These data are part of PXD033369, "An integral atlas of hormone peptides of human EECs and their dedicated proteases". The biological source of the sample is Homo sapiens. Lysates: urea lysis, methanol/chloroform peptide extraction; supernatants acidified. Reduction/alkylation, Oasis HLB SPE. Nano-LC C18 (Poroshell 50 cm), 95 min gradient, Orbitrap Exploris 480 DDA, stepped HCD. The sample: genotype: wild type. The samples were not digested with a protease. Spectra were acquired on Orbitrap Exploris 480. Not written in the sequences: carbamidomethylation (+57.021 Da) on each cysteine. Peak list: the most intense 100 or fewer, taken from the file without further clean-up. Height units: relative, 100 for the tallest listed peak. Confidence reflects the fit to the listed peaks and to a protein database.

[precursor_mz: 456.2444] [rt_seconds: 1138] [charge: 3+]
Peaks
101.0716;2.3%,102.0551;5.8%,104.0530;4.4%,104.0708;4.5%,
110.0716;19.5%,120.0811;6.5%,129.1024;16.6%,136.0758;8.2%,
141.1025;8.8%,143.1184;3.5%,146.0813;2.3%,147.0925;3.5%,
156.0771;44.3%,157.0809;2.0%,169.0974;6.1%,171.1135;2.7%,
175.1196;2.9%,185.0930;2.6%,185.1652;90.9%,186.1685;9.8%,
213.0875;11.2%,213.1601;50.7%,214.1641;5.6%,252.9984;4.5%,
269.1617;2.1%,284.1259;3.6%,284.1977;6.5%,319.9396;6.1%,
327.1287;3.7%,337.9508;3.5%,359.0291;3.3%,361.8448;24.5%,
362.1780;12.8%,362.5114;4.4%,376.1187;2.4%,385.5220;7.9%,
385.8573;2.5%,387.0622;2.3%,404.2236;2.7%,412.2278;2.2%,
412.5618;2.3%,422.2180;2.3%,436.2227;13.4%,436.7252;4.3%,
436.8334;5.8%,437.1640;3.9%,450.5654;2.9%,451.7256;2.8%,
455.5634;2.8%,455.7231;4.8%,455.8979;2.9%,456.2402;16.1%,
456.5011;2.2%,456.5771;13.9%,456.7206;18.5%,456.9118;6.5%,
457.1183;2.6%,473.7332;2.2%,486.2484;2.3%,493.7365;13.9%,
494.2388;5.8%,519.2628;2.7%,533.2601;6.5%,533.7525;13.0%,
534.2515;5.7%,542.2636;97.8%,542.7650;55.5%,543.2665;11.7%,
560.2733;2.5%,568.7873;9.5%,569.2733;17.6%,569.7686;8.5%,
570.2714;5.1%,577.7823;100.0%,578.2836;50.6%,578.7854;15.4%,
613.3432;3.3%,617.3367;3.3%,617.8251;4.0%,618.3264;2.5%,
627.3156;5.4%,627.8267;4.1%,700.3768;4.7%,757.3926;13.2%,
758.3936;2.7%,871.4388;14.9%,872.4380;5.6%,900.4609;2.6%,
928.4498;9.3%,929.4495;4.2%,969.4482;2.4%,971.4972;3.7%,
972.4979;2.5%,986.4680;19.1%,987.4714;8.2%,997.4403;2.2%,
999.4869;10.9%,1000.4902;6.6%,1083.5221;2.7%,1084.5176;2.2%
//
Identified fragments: 156.08 (y1 +H) | 269.16 (y2 +L) | 613.34 (y5 +SRT) | 700.38 (y6 +S) | 757.39 (y7 +G) | 871.44 (y8 +N) | 436.22 (y8^2) | 986.47 (y9 +D) | 493.74 (y9^2) | 1083.52 (y10 +P) | 542.26 (y10^2) | 361.84 (y10^3) | 577.78 (y11^2 +A) | 385.52 (y11^3) | 627.32 (y12^2 +V) | 213.16 (b2 +LV) | 284.20 (b3 +A) | 969.45 (y9-NH3) | 533.26 (y10-H2O^2) | 533.75 (y10-NH3^2) | 569.27 (y11-NH3^2) | 185.17 (a2) | 450.57 (prec-NH3^3) | 456.24 (prec^3) | 141.10 (AP-CO internal) | 143.12 (VA-CO internal) | 169.10 (AP internal) | 171.11 (VA internal) | 185.09 (PD-CO internal) | 213.09 (PD internal) | 284.13 (APD internal) | 327.13 (PDN internal) | 110.07 (imm. H) | 157.08 (y1 iso1) | 186.17 (a2 iso1) | 214.16 (b2 iso1) | 362.18 (y10^3 iso1) | 362.51 (y10^3 iso2) | 385.86 (y11^3 iso1) | 436.73 (y8^2 iso1) | 456.58 (prec^3 iso1) | 456.91 (prec^3 iso2) | 494.24 (y9^2 iso1) | 534.25 (y10-NH3^2 iso1) | 542.77 (y10^2 iso1) | 543.27 (y10^2 iso2) | 578.28 (y11^2 iso1) | 578.79 (y11^2 iso2) | 758.39 (y7 iso1) | 872.44 (y8 iso1) | 987.47 (y9 iso1) | 1084.52 (y10 iso1)
Possible identities:
  LVAPDNGSSRTLH [99%]
Modified residues: none | Chemical formula: C57H95N19O20 | Theoretical neutral mass: 1365.7001 Da | Precursor mass error: +8.3 ppm | Share of listed intensity explained: 79% | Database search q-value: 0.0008 | Taxon: Homo sapiens